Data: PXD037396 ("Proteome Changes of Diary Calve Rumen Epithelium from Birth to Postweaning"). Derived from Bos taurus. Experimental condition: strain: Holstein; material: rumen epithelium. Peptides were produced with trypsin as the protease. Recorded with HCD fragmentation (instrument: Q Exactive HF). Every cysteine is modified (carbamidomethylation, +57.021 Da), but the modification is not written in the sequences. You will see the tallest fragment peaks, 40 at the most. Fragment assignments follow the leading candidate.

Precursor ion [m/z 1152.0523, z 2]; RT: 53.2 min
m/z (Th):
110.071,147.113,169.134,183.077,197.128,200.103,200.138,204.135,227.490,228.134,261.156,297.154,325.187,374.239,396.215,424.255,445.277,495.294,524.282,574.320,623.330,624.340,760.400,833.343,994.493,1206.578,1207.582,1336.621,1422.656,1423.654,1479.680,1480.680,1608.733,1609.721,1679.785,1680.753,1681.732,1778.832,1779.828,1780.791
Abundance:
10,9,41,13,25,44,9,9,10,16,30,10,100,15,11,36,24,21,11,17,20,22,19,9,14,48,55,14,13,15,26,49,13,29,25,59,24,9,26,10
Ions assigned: 147.11 -> y1, 204.14 -> y2, 261.16 -> y3, 374.24 -> y4, 445.28 -> y5, 574.32 -> y6, 760.40 -> y7, 994.49 -> y9, 1206.58 -> y11, 1422.66 -> y13, 1479.68 -> y14, 1608.73 -> y15, 1778.83 -> y17, 200.10 -> b2, 297.15 -> b3, 524.28 -> b5, 183.08 -> b2-NH3, 228.13 -> int. LGG, 325.19 -> int. QPV, 424.26 -> int. PVQV, 495.29 -> int. PVQVA, 624.34 -> int. PVQVAE, 1207.58 -> y11 isotope, 1423.65 -> y13 isotope, 1480.68 -> y14 isotope, 1779.83 -> y17 isotope
Proposed sequence: AQPVQVAEGSEPDSFWEALGGK as its M+1 isotope (90%)
Mods: none | Elemental formula: C102H152N26O35 | Backbone bonds with an ion: 15 of 21 | Protein's organism: Bos taurus | Observed mass: 2302.090 Da (M+1 peak) | Order not shown by the fragments: A1-Q2, V4-Q5, V6-A7, S10-E11, P12-D13, S14-F15